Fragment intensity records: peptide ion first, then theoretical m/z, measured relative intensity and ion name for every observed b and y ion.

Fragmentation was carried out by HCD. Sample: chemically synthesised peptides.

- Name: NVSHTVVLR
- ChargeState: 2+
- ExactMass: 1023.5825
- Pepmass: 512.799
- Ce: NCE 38
|| Mass || I(rel) % || label ||
|| 175.119 || 47 || y1+ ||
|| 214.119 || 17 || b2+ ||
|| 288.203 || 6 || y2+ ||
|| 301.151 || 3 || b3+ ||
|| 362.727 || 19 || y6++ ||
|| 387.271 || 11 || y3+ ||
|| 406.243 || 16 || y7++ ||
|| 455.777 || 4 || y8++ ||
|| 486.340 || 25 || y4+ ||
|| 539.257 || 4 || b5+ ||
|| 587.388 || 84 || y5+ ||
|| 638.326 || 2 || b6+ ||
|| 724.446 || 40 || y6+ ||
|| 737.394 || 2 || b7+ ||
|| 811.478 || 100 || y7+ ||
|| 910.547 || 3 || y8+ ||

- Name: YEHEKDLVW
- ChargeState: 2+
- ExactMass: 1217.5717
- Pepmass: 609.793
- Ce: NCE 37
|| Mass || I(rel) % || label ||
|| 205.097 || 100 || y1+ ||
|| 293.113 || 16 || b2+ ||
|| 304.166 || 18 || y2+ ||
|| 344.158 || 1 || b5++ ||
|| 395.211 || 15 || y6++ ||
|| 401.672 || 17 || b6++ ||
|| 430.172 || 64 || b3+ ||
|| 458.214 || 16 || b7++ ||
|| 463.740 || 6 || y7++ ||
|| 507.748 || 2 || b8++ ||
|| 528.261 || 2 || y8++ ||
|| 559.215 || 45 || b4+ ||
|| 660.372 || 5 || y5+ ||
|| 687.310 || 16 || b5+ ||
|| 789.414 || 4 || y6+ ||
|| 802.337 || 61 || b6+ ||
|| 915.421 || 50 || b7+ ||
|| 926.473 || 5 || y7+ ||
|| 1014.489 || 17 || b8+ ||

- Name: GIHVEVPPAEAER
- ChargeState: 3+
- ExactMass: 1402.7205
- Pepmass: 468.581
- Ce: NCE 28
|| Mass || I(rel) % || label ||
|| 171.113 || 5 || b2+ ||
|| 175.119 || 14 || y1+ ||
|| 308.172 || 8 || b3+ ||
|| 318.179 || 2 || b6++ ||
|| 336.669 || 21 || y6++ ||
|| 366.706 || 38 || b7++ ||
|| 375.199 || 13 || y3+ ||
|| 385.196 || 69 || y7++ ||
|| 407.240 || 9 || b4+ ||
|| 415.232 || 7 || b8++ ||
|| 450.751 || 2 || b9++ ||
|| 504.241 || 24 || y4+ ||
|| 536.283 || 32 || b5+ ||
|| 575.278 || 38 || y5+ ||
|| 635.351 || 65 || b6+ ||
|| 672.331 || 100 || y6+ ||
|| 732.404 || 2 || b7+ ||
|| 769.384 || 9 || y7+ ||
|| 900.494 || 1 || b9+ ||

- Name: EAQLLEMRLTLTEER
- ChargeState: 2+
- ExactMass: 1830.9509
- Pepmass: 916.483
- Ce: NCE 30
|| Mass || I(rel) % || label ||
|| 175.119 || 72 || y1+ ||
|| 304.162 || 100 || y2+ ||
|| 329.146 || 20 || b3+ ||
|| 442.230 || 18 || b4+ ||
|| 534.252 || 7 || y4+ ||
|| 574.808 || 51 || y9++ ||
|| 647.336 || 6 || y5+ ||
|| 684.356 || 6 || b6+ ||
|| 748.384 || 6 || y6+ ||
|| 851.961 || 42 || y14++ ||
|| 861.468 || 17 || y7+ ||
|| 1528.804 || 35 || b13+ ||
|| 1657.847 || 17 || b14+ ||

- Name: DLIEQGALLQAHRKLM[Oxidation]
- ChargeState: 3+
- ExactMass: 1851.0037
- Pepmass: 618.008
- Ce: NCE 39
|| Mass || I(rel) % || label ||
|| 166.053 || 12 || y1+ ||
|| 229.118 || 100 || b2+ ||
|| 279.137 || 8 || y2+ ||
|| 342.202 || 16 || b3+ ||
|| 350.700 || 2 || y5++ ||
|| 386.218 || 4 || y6++ ||
|| 407.232 || 8 || y3+ ||
|| 450.248 || 8 || y7++ ||
|| 471.245 || 7 || b4+ ||
|| 506.790 || 17 || y8++ ||
|| 563.332 || 29 || y9++ ||
|| 563.333 || 29 || y4+ ||
|| 598.850 || 8 || y10++ ||
|| 627.361 || 32 || y11++ ||
|| 691.390 || 14 || y12++ ||
|| 700.392 || 21 || y5+ ||
|| 755.912 || 19 || y13++ ||
|| 771.429 || 33 || y6+ ||
|| 812.454 || 7 || y14++ ||
|| 899.488 || 28 || y7+ ||
|| 1012.572 || 17 || y8+ ||
|| 1125.656 || 7 || y9+ ||
|| 1196.693 || 2 || y10+ ||
|| 1253.715 || 5 || y11+ ||

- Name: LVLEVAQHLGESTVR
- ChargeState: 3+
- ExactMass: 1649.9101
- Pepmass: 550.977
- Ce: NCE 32
|| Mass || I(rel) % || label ||
|| 175.119 || 16 || y1+ ||
|| 213.160 || 49 || b2+ ||
|| 274.187 || 3 || y2+ ||
|| 326.244 || 3 || b3+ ||
|| 449.741 || 23 || y8++ ||
|| 462.267 || 12 || y4+ ||
|| 513.770 || 2 || y9++ ||
|| 549.289 || 28 || y10++ ||
|| 591.310 || 10 || y5+ ||
|| 598.823 || 46 || y11++ ||
|| 648.331 || 57 || y6+ ||
|| 663.344 || 34 || y12++ ||
|| 719.886 || 100 || y13++ ||
|| 761.415 || 43 || y7+ ||
|| 769.420 || 14 || y14++ ||
|| 890.509 || 3 || b8+ ||
|| 898.474 || 38 || y8+ ||
|| 1026.533 || 16 || y9+ ||
|| 1097.570 || 13 || y10+ ||
|| 1196.638 || 7 || y11+ ||

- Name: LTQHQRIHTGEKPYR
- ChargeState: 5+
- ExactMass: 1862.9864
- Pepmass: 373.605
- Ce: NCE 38
|| Mass || I(rel) % || label ||
|| 175.119 || 52 || y1+ ||
|| 215.139 || 1 || b2+ ||
|| 218.121 || 19 || y3++ ||
|| 282.169 || 1 || y4++ ||
|| 293.172 || 1 || b7+++ ||
|| 338.182 || 43 || y2+ ||
|| 375.201 || 6 || y6++ ||
|| 425.725 || 2 || y7++ ||
|| 435.235 || 100 || y3+ ||
|| 494.254 || 2 || y8++ ||
|| 507.939 || 2 || y12+++ ||
|| 563.330 || 15 || y4+ ||
|| 628.847 || 2 || y10++ ||
|| 651.339 || 5 || b11++ ||
|| 692.373 || 4 || y5+ ||
|| 692.876 || 6 || y11++ ||
|| 749.394 || 12 || y6+ ||
|| 764.416 || 3 || b6+ ||
|| 850.442 || 8 || y7+ ||
|| 987.501 || 2 || y8+ ||
|| 1100.585 || 1 || y9+ ||